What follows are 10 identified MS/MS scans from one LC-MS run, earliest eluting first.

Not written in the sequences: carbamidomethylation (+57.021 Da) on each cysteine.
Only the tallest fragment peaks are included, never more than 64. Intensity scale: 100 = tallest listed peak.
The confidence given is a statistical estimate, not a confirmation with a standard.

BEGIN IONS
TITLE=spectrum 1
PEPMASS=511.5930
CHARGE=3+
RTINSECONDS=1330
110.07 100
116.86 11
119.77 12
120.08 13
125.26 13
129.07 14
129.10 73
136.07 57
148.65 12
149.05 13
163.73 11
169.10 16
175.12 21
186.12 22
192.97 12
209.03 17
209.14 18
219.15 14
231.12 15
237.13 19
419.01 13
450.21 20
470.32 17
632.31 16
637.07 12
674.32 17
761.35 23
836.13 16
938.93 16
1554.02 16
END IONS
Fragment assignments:
y1 +R	175.12
y5	632.31
y6 +E	761.35
y11++	674.32
b2 +GK	186.12
b2-NH3	169.10
H immonium	110.07
First choice: GKHVNVHEGDWVR (90%)
Molecular formula: C67H101N23O19
Calculated monoisotopic mass: 1531.7644 Da
Species: Nitrospira moscoviensis

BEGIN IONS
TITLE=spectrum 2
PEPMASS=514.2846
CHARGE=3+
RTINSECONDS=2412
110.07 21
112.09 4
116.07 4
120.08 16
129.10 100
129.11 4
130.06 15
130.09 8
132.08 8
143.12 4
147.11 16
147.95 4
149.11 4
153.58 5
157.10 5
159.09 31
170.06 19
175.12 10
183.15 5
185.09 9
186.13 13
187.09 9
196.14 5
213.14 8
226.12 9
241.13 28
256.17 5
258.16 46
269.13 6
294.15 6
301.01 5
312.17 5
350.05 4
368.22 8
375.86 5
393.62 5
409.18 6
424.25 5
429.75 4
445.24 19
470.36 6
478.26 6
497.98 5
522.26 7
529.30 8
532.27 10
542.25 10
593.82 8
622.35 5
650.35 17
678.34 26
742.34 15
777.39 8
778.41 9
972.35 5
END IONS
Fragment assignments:
y1 +K	147.11
y4 +PSN	445.24
y5 +S	532.27
y7 +VF	778.41
b6	650.35
y1-H2O	129.10
y1-NH3	130.09
H immonium	110.07
F immonium	120.08
First choice: LKVGDHLVFSPSNK (90%)
Molecular formula: C70H113N19O20
Calculated monoisotopic mass: 1539.8409 Da
Species: Nitrospira moscoviensis

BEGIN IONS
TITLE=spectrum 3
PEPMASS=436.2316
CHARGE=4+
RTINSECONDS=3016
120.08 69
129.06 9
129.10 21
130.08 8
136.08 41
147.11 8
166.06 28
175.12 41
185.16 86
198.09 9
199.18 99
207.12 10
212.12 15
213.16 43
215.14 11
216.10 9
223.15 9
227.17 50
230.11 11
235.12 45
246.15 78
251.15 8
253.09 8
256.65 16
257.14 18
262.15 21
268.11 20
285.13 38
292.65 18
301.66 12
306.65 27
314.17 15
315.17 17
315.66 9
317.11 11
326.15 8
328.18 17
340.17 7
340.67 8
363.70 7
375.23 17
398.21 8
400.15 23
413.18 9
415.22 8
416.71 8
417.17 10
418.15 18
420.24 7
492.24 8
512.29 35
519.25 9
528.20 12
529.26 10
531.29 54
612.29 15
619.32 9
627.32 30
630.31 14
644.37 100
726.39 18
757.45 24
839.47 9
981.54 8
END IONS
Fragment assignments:
y1 +R	175.12
y2 +S	262.15
y3 +I	375.23
y4 +H	512.29
y4++	256.65
y5 +D	627.32
y5++	314.17
y6 +V	726.39
y6++	363.70
y7 +L	839.47
y7++	420.24
y9 +AA	981.54
b2 +FH	285.13
b4 +PH	519.25
b7++ +LEA	416.71
a2	257.14
int(LVD)	328.18
int(PHLEAA)	619.32
F immonium	120.08
First choice: FHPHLEAALVDHISR (99%)
Molecular formula: C79H120N24O21
Calculated monoisotopic mass: 1740.9060 Da
Species: Nitrospira moscoviensis

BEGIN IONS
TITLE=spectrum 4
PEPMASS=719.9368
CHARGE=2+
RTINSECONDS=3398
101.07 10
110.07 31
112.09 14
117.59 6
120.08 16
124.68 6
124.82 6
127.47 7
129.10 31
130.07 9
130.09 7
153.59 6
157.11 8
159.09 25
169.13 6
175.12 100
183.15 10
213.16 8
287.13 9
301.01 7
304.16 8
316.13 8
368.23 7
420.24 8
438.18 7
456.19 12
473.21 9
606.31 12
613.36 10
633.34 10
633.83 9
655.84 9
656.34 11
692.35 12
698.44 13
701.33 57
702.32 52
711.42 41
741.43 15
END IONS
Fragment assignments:
y1 +R	175.12
b5	613.36
b6 +Q	741.43
y1-H2O	157.11
prec-NH3++	711.42
Q immonium	101.07
R-NH3 immonium	112.09
First choice: RLTIEQPVLTLR (90%)
Molecular formula: C64H115N19O18
Calculated monoisotopic mass: 1437.8667 Da
Species: Nitrospira moscoviensis

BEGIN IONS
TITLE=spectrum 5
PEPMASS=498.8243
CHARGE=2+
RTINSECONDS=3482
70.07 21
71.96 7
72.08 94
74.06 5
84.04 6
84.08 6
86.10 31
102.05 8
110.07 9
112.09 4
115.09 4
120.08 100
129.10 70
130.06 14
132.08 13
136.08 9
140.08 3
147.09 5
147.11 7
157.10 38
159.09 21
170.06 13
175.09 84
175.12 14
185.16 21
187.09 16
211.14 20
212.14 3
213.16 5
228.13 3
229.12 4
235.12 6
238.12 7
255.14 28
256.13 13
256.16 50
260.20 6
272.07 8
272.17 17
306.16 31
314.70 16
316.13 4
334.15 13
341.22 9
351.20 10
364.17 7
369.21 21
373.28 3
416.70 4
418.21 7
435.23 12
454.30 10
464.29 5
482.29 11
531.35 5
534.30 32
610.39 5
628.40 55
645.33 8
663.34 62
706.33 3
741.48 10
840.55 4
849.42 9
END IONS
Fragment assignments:
y1 +K	147.11
y2 +L	260.20
y3 +L	373.28
y5 +GT	531.35
y6 +P	628.40
y6++	314.70
y7 +I	741.48
y8 +V	840.55
b2 +GV	157.10
b3 +V	256.16
y6-H2O	610.39
a2	129.10
int(PGT-H2O)	238.12
int(PGT)	256.13
int(IPGT)	369.21
int(PGTLL)	482.29
P immonium	70.07
V immonium	72.08
T immonium	74.06
K-NH3 immonium	84.08
L/I immonium	86.10
First choice: GVVIPGTLLK (99%)
Molecular formula: C47H85N11O12
Calculated monoisotopic mass: 995.6379 Da
Species: Nitrospira moscoviensis
Likely interfering peptide: FWEVYPR (2+), giving y1 175.12, y2 272.17, b2 334.15, y3 435.23, y4 534.30, y5 663.34, y6 849.42

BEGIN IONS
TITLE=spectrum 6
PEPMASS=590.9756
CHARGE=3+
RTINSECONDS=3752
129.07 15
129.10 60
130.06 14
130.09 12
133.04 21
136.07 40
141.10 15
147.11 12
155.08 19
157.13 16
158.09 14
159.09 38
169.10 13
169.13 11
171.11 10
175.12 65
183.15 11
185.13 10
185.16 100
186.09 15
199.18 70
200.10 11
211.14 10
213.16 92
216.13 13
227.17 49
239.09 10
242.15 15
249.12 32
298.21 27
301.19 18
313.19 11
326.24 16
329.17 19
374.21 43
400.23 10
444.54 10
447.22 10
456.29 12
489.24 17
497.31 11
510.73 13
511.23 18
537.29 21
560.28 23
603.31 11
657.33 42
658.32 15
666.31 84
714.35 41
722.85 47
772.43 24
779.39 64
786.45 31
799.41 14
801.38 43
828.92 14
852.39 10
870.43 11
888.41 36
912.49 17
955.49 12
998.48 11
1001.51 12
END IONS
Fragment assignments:
y1 +R	175.12
y3 +AQ	374.21
y4 +D	489.24
y5 +A	560.28
y6 +P	657.33
y6++	329.17
y7 +G	714.35
y8 +S	801.38
y9 +S	888.41
y10 +L	1001.51
b2 +IL	227.17
b3 +A	298.21
y1-NH3	158.09
a2	199.18
int(GAA)	200.10
int(ALG)	242.15
int(ALGA)	313.19
C(cam) immonium	133.04
First choice: ILALGAACLSSGPADAQR (99%)
Molecular formula: C74H127N23O25S
Calculated monoisotopic mass: 1769.9094 Da
Species: Nitrospira moscoviensis

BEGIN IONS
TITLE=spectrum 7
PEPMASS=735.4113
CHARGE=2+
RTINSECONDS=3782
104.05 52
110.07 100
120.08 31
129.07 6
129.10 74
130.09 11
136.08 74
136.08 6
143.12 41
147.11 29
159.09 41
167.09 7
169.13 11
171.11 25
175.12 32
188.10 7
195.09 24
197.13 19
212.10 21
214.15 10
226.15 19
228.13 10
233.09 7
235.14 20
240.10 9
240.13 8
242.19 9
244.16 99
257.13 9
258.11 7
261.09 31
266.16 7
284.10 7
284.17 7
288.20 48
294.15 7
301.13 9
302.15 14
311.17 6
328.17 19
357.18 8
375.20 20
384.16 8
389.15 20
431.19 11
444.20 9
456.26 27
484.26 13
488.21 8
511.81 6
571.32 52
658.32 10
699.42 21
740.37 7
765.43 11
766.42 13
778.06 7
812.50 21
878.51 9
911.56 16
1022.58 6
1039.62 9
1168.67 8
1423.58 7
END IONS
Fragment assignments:
y1 +K	147.11
y2 +P	244.16
y3 +M	375.20
y5 +PV	571.32
y6 +K	699.42
y7 +I	812.50
y9 +QV	1039.62
y10 +E	1168.67
b2 +GI	171.11
b3 +M	302.15
b4 +E	431.19
b6 +QV	658.32
y1-H2O	129.10
y1-NH3	130.09
y2-H2O	226.15
y4-H2O	456.26
y9-NH3++	511.81
a2	143.12
int(PVM)	328.17
int(EQV)	357.18
int(MEQ)	389.15
int(MEQV)	488.21
M immonium	104.05
First choice: GIMEQVIKPVMPK (99%)
Molecular formula: C66H116N16O17S2
Calculated monoisotopic mass: 1468.8146 Da
Species: Nitrospira moscoviensis

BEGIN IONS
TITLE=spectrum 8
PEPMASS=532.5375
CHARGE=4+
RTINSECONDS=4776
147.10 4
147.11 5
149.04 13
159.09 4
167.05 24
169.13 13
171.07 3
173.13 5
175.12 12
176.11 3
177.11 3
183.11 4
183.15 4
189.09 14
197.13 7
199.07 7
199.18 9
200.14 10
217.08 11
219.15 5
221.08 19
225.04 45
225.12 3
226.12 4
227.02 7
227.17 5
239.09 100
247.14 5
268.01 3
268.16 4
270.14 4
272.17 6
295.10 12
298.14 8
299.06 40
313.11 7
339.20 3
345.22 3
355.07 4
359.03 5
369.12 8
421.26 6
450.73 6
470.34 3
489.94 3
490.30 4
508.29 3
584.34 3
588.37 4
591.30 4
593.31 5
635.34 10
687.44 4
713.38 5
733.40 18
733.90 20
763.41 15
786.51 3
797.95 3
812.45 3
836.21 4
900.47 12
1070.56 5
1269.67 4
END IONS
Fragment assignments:
y1 +R	175.12
y3 +VF	421.26
y5 +GD	593.31
y7 +GL	763.41
y8 +H	900.47
y8++	450.73
y10 +GL	1070.56
y12 +AQ	1269.67
y12++	635.34
y14++ +PV	733.40
b2 +DT	217.08
y11-NH3++	591.30
b2-H2O	199.07
b3-H2O	298.14
a2	189.09
int(PVA)	268.16
y14++ isotope	733.90
First choice: DTVFAKPVAQGLHGLGDVFR (90%)
Molecular formula: C97H151N27O27
Calculated monoisotopic mass: 2126.1273 Da
Species: Nitrospira moscoviensis

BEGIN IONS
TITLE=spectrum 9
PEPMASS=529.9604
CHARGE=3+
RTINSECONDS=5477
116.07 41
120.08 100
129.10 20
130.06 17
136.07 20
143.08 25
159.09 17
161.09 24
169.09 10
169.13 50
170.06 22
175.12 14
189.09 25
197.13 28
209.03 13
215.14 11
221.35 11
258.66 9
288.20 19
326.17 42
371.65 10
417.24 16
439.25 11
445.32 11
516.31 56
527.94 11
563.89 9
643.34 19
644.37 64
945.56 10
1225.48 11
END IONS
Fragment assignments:
y2 +RI	288.20
y3 +E	417.24
y4 +V	516.31
y4++	258.66
y5 +Q	644.37
b2 +ST	189.09
a2	161.09
int(PV-CO)	169.13
int(PV)	197.13
int(PVE)	326.17
int(PVEL)	439.25
int(PVELGF)	643.34
F immonium	120.08
First choice: STPVELGFLQVERI (90%)
Molecular formula: C72H118N18O22
Calculated monoisotopic mass: 1586.8668 Da
Species: Nitrospira moscoviensis

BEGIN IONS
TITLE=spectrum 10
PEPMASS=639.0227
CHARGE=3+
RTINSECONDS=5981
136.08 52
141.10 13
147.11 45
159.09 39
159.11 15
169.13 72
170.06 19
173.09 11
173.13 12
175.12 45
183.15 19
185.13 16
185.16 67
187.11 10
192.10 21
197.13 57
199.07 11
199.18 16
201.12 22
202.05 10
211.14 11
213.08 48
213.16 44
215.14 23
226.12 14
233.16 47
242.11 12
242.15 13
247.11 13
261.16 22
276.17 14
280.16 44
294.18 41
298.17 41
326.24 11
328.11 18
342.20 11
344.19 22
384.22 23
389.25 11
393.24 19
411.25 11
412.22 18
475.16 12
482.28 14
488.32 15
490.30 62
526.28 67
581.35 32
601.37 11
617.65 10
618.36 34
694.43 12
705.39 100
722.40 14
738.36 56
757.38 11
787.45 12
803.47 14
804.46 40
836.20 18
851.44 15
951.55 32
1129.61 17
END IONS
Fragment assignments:
y1 +K	147.11
y2 +F	294.18
y3 +V	393.24
y3++	197.13
y4 +P	490.30
y6 +GA	618.36
y7 +S	705.39
y8 +V	804.46
y11 +PDI	1129.61
b2 +FL	261.16
y2-H2O	276.17
y7-H2O++	344.19
a2	233.16
int(GAP)	226.12
int(PVT-H2O)	280.16
int(PVT)	298.17
int(DPD)	328.11
int(LPVT)	411.25
int(PVTID)	526.28
First choice: FLPVTIDPDIVSGAPVFK (99%)
Molecular formula: C92H143N19O25
Calculated monoisotopic mass: 1914.0503 Da
Species: Nitrospira moscoviensis
Likely interfering peptide: YTLSEEEIWAIVAHVR (3+), giving y1 175.12, y4 482.28, y5 581.35, y6 694.43, y8 951.55

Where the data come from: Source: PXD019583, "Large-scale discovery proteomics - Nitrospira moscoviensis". The sample was obtained from Nitrospira moscoviensis. Conditions of this sample: run type: fraction series; strain: M-1; genome: NZ_CP011801.1; material: cells; medium: NOB mineral salts medium with nitrite; setting: membrane bioreactor, steady state; extract: soluble protein fraction, high pH reversed-phase fractionated; fraction: high pH fraction 6. Digestion of the proteins employed trypsin. Measured on Q Exactive.